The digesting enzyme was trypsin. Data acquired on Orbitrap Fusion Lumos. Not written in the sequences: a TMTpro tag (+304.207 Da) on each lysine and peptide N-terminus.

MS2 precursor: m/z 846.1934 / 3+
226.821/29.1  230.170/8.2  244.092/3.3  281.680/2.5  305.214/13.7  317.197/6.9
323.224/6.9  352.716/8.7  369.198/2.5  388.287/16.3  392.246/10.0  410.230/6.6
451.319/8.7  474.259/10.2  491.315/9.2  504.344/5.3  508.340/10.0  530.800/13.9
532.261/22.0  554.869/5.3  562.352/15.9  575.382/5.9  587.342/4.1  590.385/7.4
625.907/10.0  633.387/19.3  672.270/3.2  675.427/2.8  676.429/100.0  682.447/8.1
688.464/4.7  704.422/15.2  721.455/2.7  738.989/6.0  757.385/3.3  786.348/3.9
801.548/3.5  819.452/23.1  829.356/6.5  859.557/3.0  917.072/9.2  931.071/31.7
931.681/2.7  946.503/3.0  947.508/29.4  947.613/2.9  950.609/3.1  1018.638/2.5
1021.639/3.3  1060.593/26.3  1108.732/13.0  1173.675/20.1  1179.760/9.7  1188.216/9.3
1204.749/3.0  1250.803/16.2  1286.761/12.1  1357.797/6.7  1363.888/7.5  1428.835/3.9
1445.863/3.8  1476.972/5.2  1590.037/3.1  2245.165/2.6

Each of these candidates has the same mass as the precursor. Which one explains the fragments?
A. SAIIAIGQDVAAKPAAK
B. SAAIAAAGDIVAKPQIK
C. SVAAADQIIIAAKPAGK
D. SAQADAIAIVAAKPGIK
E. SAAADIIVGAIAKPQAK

SVAAADQIIIAAKPAGK, labeled C.

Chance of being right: 99%
Explained peaks:
mz,ion
451.319,y1 +K
508.340,y2 +G
676.429,y4 +PA
1108.732,y5 +K
554.869,y5^2
1179.760,y6 +A
590.385,y6^2
1250.803,y7 +A
625.907,y7^2
1363.888,y8 +I
682.447,y8^2
1476.972,y9 +I
738.989,y9^2
859.557,y11^2 +QI
917.072,y12^2 +D
392.246,b1 +S
491.315,b2 +V
562.352,b3 +A
633.387,b4 +A
704.422,b5 +A
819.452,b6 +D
947.508,b7 +Q
1060.593,b8 +I
1173.675,b9 +I
1286.761,b10 +I
1357.797,b11 +A
1428.835,b12 +A
931.071,b13^2 +K
281.680,y3-NH3^2
244.092,DQ internal
504.344,AK internal
575.382,AAK internal
688.464,IAAK internal
305.214,tag ion